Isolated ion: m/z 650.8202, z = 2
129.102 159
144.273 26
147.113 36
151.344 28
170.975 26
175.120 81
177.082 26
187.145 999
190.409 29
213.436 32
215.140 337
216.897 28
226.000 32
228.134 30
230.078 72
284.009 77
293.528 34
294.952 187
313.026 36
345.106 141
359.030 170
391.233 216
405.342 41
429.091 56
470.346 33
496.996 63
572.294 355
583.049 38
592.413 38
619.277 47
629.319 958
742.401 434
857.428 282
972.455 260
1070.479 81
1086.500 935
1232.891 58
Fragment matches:
175.120	y1
187.145	a2
215.140	b2
228.134	internal LN
230.078	internal NN(deam)
345.106	internal NN(deam)D
572.294	y4
629.319	y5
742.401	y6
857.428	y7
972.455	y8
1086.500	y9
Rank 1: TLNN(deam)DLGPNWR, firm
Calculated monoisotopic mass: 1299.6208 Da | Share of listed intensity explained: 75% | Cleavages seen: 7 of 10 | Protein: Atypical kinase COQ8A, mitochondrial (COQ8A, Q8NI60) | Residues: 315-325 | Species: Homo sapiens | Measured neutral mass: 1299.626 Da

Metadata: Organism(s): Homo sapiens. Peptides were produced with trypsin as the protease. Fragmented by HCD.